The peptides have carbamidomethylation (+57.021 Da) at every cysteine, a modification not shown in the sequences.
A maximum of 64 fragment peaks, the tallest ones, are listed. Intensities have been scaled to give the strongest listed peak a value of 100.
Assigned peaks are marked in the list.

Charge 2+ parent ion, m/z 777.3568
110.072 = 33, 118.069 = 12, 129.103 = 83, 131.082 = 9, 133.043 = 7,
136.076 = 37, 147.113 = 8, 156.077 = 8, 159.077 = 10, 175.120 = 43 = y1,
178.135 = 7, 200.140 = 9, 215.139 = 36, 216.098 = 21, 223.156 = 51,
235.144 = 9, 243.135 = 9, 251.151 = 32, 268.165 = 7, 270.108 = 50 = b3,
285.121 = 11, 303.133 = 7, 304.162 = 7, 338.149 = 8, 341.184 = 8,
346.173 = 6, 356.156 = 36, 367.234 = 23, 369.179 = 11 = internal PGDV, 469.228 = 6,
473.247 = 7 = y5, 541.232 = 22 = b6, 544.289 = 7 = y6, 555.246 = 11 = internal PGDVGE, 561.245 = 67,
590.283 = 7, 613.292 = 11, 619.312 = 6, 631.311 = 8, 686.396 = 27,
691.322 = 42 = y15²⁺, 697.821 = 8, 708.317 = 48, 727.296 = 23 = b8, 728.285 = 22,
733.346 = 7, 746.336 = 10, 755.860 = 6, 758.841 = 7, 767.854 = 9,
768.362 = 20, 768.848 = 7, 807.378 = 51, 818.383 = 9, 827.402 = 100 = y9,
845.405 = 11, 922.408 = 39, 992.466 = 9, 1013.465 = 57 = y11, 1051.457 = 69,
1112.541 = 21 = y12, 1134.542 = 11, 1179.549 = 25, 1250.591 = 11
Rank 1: GDPGDVGEPGEAGPSGR (prob. 90%)
Monoisotopic mass: 1552.6754 Da; Precursor mass error: +15.2 ppm; Bonds covered: 8 of 16; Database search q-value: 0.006; Source protein: Fibrillar collagen NC1 domain-containing protein (NEMVEDRAFT_v1g205652, A7S288); Residues: 182-198; Organism: Nematostella vectensis; Precursor neutral mass: 1552.699 Da; Stretches of unproven order: G1-D2, G4-D5, G7-E8, P9-E11, G13-G16

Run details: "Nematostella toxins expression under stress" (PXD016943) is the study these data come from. Biological source: Nematostella vectensis. Recorded for this sample: material: whole polyps (3 females pooled); strain: North Carolina population; treatment: control (20 °C, normal conditions). Cleaved with trypsin. Mass spectrometer Q Exactive, fragmentation HCD.